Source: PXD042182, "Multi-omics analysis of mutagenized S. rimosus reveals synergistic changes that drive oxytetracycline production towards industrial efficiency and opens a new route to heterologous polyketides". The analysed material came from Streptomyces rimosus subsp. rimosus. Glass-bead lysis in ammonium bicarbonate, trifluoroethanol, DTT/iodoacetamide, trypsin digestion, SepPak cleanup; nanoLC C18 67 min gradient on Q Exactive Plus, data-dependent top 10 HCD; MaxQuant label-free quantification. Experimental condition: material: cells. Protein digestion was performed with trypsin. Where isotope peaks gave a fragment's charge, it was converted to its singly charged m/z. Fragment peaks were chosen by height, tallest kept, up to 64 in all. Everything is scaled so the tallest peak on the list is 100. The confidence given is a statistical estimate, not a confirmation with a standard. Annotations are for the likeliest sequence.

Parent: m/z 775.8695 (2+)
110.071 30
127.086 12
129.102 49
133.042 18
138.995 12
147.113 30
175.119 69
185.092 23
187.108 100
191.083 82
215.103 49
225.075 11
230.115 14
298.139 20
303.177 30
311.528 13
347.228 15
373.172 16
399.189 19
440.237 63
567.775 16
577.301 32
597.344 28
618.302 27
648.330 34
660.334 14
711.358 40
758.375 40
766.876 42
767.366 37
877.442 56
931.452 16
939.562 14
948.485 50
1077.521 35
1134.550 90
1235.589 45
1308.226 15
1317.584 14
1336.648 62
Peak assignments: 175.119 y1 +R, 303.177 y2 +Q, 440.237 y3 +H, 577.301 y4 +H, 648.330 y5 +A, 877.442 y7 +TQ, 948.485 y8 +A, 1077.521 y9 +E, 1134.550 y10 +G, 567.775 y10^2, 1235.589 y11 +T, 618.302 y11^2, 1336.648 y12 +T, 215.103 b2 +DV, 931.452 y8-NH3, 298.139 b3-H2O, 399.189 b4-H2O, 187.108 a2, 766.876 precursor-H2O^2, 767.366 precursor-NH3^2, 230.115 int TQ, 110.071 imm H
Best candidate: DVTTGEATQAHHQR, 99%
PTMs: none
Elemental formula: C62H99N23O24
Monoisotopic mass: 1549.7233 Da
Mass error: +0.7 ppm
Matched intensity: 68%
Cleavages seen: 11 of 13
Species: Streptomyces rimosus
Observed mass: 1549.724 Da
Peptide ends: one end was not made by the enzyme
Order taken from the database: D1-V2, T8-Q9